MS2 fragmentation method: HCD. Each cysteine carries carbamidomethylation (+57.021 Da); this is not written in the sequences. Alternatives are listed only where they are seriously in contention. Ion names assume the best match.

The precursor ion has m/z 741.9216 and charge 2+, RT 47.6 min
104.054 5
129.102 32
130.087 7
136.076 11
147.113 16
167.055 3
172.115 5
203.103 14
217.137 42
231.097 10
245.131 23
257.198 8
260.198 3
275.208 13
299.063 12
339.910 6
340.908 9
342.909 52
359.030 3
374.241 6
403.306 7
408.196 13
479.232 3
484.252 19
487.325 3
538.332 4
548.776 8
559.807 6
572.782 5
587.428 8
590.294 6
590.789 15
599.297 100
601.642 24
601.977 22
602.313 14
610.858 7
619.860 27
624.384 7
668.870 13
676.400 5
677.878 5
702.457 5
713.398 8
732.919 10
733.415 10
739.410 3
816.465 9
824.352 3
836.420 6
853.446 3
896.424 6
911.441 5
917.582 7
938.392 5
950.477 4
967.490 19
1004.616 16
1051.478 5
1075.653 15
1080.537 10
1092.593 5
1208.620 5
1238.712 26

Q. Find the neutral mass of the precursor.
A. 1481.829 Da, calculated as (m/z − 1.00728) × 2.

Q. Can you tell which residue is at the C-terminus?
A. Lysine [K].

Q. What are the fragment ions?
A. 217.137 = a2 | 129.102 = y1-H2O | 619.860 = y11²⁺ | 1238.712 = y11 | 245.131 = b2 | 1004.616 = y9 | 147.113 = y1 | 1075.653 = y10 | 275.208 = y2 | 668.870 = b12²⁺ | 408.196 = b3 | 136.076 = immonium Y | 1080.537 = b10 | 733.415 = prec-NH3²⁺ | 732.919 = prec-H2O²⁺ | 587.428 = y5 | 257.198 = y2-H2O | 917.582 = y8 | 403.306 = y3 | 610.858 = y11-H2O²⁺ | 130.087 = y1-NH3 | 896.424 = b8 | 676.400 = y12²⁺ | 1208.620 = b11 | 702.457 = y6 | 104.054 = immonium M | 538.332 = y10²⁺ | 479.232 = b4

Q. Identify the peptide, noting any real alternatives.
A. MIYASSKDAIKKK
Conf.: 99%

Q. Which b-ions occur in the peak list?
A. b2, b3, b4, b8, b10, b11 and b12.

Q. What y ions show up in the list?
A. y1, y2, y3, y5, y6, y8, y9, y10, y11 and y12.

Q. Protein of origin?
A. Cofilin-1 (CFL1, P23528), residues 115 to 127 (shared; other genes: 2).